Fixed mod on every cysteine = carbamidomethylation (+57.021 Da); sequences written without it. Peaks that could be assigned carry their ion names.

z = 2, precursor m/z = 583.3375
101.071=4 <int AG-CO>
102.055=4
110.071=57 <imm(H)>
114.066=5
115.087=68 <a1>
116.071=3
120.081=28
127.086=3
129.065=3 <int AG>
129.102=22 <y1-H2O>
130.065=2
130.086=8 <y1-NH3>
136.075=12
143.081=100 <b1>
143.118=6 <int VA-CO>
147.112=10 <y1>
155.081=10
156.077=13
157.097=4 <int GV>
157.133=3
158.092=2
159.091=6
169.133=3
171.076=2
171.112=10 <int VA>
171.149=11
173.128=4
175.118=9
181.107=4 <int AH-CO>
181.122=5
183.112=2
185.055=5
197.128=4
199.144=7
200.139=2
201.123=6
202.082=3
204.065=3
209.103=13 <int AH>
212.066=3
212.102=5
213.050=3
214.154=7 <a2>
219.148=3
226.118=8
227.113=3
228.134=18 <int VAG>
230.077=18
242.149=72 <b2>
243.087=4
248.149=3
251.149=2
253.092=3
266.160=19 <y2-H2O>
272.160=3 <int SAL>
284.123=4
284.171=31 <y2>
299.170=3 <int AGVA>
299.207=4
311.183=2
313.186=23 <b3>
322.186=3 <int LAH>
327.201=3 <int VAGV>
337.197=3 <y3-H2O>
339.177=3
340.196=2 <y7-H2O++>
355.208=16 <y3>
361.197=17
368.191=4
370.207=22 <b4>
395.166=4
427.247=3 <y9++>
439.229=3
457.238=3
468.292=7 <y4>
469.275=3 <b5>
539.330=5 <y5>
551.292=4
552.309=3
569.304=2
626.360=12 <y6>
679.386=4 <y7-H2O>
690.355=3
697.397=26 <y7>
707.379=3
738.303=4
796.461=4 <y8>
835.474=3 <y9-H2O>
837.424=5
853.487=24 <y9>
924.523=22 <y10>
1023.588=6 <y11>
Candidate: (carb)-VVAGVASALAHK (confidence 0.90)
Elemental formula: C51H88N16O15; Calculated mass: 1164.6615 Da; Precursor mass error: -0.9 ppm; Precursor neutral mass: 1164.660 Da; Order not fixed by the main ion series: none

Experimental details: Species sampled: Rattus norvegicus. Experimental condition: method: nanoLC-MS/MS, data-dependent acquisition, label-free. Cleaved with trypsin.